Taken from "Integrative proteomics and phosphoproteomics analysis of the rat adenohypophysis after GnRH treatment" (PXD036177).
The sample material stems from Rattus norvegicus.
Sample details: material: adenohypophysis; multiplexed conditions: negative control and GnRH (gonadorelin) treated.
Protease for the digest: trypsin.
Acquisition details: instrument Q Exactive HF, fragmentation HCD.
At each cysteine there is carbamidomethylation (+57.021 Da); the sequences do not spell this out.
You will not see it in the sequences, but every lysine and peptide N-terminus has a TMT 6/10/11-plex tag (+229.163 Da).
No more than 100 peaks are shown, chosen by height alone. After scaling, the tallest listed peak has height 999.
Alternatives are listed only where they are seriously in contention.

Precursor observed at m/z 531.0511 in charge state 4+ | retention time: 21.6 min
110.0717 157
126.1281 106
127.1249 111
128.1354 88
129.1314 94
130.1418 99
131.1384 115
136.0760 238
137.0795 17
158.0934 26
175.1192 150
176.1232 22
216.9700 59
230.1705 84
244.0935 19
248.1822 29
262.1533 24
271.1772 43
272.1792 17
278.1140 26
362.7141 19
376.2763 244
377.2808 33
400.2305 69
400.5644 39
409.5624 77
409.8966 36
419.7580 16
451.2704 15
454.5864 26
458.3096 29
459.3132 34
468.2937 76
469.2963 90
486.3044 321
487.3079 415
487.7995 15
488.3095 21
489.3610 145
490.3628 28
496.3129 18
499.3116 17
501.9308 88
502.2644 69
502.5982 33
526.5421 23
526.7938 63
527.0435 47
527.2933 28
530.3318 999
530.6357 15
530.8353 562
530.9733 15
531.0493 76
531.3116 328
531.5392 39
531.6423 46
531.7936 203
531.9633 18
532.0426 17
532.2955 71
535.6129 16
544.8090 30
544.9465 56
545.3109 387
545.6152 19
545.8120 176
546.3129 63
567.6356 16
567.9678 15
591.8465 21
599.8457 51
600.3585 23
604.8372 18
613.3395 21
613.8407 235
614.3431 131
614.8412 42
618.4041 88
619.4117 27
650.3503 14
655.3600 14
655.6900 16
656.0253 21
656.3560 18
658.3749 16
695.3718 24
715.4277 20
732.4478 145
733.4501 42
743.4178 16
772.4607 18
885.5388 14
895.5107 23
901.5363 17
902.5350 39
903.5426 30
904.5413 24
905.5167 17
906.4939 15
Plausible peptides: {"KQCVDHYNEIK": "99%"}
Modifications: only the fixed ones | Formula: C85[13C]12H156N21[15N]3O26S | Precursor mass error: +4.5 ppm | Bond coverage: 7 of 10 | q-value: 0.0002 | Neutral mass: 2120.175 Da | Residues the ladder does not order: K1-V4
Fragment annotation:
376.28  y1
489.36  y2
618.40  y3
732.45  y4
895.51  y5
487.80  b4^2+
545.31  b5^2+
613.84  b6^2+
409.56  b6^3+
695.37  b7^2+
501.93  b8^3+
544.95  b9^3+
604.84  b6-18^2+
526.54  precursor-18^4+
526.79  precursor-17^4+
531.05  precursor^4+
244.09  int. NE
278.11  int. YN
110.07  H immonium
136.08  Y immonium
230.17  tag ion
126.13  reporter ion
127.12  reporter ion
128.14  reporter ion
129.13  reporter ion
130.14  reporter ion
131.14  reporter ion
137.08  Y immonium isotope
377.28  y1 isotope
409.90  b6^3+ isotope
490.36  y2 isotope
502.26  b8^3+ isotope
502.60  b8^3+ 2nd isotope
527.04  precursor-17^4+ isotope
527.29  precursor-17^4+ 2nd isotope
545.81  b5^2+ isotope
546.31  b5^2+ 2nd isotope
614.34  b6^2+ isotope
614.84  b6^2+ 2nd isotope
619.41  y3 isotope
733.45  y4 isotope